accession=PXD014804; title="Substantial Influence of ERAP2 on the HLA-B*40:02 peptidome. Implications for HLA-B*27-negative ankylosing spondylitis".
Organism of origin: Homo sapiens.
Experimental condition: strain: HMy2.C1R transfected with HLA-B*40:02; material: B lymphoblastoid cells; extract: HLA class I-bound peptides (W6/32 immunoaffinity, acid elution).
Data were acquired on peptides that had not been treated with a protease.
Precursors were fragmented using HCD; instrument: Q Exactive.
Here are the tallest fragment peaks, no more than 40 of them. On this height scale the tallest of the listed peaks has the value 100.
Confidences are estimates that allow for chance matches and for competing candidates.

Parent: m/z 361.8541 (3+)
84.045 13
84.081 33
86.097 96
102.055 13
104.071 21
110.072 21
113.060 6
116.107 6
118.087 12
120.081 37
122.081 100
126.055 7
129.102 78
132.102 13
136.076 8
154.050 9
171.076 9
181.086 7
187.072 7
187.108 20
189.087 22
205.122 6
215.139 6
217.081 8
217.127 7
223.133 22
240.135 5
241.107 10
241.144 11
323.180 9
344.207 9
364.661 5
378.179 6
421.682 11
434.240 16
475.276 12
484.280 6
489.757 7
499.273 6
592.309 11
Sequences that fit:
  SEFKYNKPA (90%)
PTMs: none; Elemental formula: C50H74N12O15; Monoisotopic mass: 1082.5397 Da; Matched intensity: 26%; Bond coverage: 3 of 8; Precursor neutral mass: 1082.540 Da
Interpreted peaks:
m/z 120.081: imm(F)
m/z 84.081: imm(K-NH3)
m/z 189.087: a2
m/z 187.108: y2
m/z 434.240: y7^2
m/z 84.045: imm(E-H2O)
m/z 102.055: imm(E)
m/z 592.309: y5
m/z 217.081: b2
m/z 136.076: imm(Y)
m/z 489.757: y8-H2O^2